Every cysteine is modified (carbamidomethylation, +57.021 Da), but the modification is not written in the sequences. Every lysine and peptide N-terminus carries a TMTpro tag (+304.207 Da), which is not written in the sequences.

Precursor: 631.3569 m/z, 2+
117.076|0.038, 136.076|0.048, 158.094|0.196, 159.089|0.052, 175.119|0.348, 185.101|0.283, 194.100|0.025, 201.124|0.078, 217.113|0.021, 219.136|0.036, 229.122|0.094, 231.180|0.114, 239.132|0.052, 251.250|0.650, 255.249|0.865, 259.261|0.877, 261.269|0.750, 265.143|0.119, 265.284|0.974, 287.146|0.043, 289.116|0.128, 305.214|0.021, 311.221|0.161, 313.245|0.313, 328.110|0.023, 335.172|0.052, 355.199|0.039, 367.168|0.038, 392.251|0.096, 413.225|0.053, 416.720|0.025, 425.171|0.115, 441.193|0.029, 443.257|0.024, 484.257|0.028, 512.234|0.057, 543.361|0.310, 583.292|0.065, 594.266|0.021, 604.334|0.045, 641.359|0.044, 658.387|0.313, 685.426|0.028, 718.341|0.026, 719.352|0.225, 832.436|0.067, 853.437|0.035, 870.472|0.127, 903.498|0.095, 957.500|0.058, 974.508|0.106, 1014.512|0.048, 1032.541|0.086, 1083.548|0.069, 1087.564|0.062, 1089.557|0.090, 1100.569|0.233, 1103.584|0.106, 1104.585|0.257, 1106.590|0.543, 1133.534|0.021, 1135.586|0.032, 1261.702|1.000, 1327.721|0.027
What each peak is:
* 175.119 = y1+ +R
* 543.361 = y5+
* 658.387 = y6+ +D
* 870.472 = y8+ +PD
* 719.352 = b4+
* 832.436 = b5+ +L
* 974.508 = b7+ +AA
* 158.094 = y1-NH3+
* 641.359 = y6-NH3+
* 853.437 = y8-NH3+
* 1261.702 = prec+
* 305.214 = whole tag
Proposed sequence: SPDDLAALR
Conf.: confident
Mods: only the fixed ones
Elemental formula: C48[13C]7H93N13[15N]2O18
Monoisotopic mass: 1260.6999 Da
Error: -0.5 ppm
Bonds covered: 6 of 8
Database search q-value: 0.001
Measured neutral mass: 1260.699 Da

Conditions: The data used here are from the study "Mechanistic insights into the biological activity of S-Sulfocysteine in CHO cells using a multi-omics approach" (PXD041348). Source species: Cricetulus griseus. Recorded for this sample: run type: fraction series; strain: CHO-K1 GS; material: cells; extract: tryptic peptides, high pH reversed-phase fraction; fraction: fraction 2. Proteins were digested with trypsin. Instrument used: timsTOF Pro.